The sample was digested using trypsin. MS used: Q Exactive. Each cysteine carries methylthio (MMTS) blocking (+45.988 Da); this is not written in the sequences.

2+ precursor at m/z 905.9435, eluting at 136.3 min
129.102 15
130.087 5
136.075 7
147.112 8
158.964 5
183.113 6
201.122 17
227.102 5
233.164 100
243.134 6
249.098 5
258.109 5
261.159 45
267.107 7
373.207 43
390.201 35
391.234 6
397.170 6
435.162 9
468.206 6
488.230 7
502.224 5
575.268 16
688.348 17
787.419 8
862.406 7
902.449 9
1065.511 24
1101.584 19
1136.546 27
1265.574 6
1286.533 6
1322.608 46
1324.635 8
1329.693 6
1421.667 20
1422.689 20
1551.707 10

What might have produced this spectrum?
#1 FIEVGEAYDVLSDPEK (very high, 99%)

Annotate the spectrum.
a_2 233.164
y_12 1322.608
b_2 261.159
y_3 373.207
b_3 390.201
y_10 1136.546
y_9 1065.511
y_13 1421.667
LS internal 201.122
y_6 688.348
y_5 575.268
y_1-H2O 129.102
y_8 902.449
y_7 787.419
y_1 147.112
imm Y 136.075
y_4 488.230
LS-H2O internal 183.113
IE internal 243.134
y_11 1265.574
PE internal 227.102
y_1-NH3 130.087
GEA internal 258.109

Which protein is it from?
DnaJ-related protein SCJ1 (SCJ1, P25303), residues 65 to 80.